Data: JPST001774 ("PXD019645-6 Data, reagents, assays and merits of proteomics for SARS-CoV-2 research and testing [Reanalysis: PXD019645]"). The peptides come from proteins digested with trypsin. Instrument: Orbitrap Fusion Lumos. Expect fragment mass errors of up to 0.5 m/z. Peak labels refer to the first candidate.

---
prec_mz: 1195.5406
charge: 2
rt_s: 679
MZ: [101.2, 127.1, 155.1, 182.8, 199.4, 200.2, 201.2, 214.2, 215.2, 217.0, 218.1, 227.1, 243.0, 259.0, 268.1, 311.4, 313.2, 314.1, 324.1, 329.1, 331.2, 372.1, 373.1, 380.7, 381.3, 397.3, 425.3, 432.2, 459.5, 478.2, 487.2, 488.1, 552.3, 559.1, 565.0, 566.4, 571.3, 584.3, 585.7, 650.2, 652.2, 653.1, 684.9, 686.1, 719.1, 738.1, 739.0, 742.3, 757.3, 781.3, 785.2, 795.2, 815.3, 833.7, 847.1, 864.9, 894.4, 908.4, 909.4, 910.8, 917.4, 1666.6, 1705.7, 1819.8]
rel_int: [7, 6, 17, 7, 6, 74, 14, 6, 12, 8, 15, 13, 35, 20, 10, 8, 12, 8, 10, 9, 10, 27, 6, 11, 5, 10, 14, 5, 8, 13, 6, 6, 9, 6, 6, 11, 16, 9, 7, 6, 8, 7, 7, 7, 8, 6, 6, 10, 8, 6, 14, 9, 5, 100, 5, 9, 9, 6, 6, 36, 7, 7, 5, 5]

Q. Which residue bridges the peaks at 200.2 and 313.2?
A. Between the peaks lies a gap of 113.0, matching leucine or isoleucine (L/I), for which the residue mass is 113.1.

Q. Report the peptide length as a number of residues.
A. 22 residues long.

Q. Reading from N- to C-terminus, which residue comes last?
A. K, that is, lysine.

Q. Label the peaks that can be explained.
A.
y2 +AK: 218.1
y4 +EM: 478.2
y5 +S: 565.0
y6 +S: 652.2
y7 +E: 781.3
y8 +L: 894.4
y14 2+: 785.2
y15 2+ +P: 833.7
y17 +PG: 1819.8
y17 2+: 910.8
b2 +AQ: 200.2
b3 +L: 313.2
b5 +EE: 571.3
y3-H2O: 331.2
y16-NH3: 1705.7
b4-NH3: 425.3
b6-H2O: 650.2

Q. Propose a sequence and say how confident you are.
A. AQLEEPGPPEMETSLESSEMAK
Confidence: 99%

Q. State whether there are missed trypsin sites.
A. Zero missed sites.

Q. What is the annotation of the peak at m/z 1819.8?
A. m/z 1819.8 corresponds to y17, i.e. the last 17 residues (PGPPEMETSLESSEMAK), charge 1+.

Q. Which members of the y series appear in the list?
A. y2, y4, y5, y6, y7, y8, y14, y15 and y17.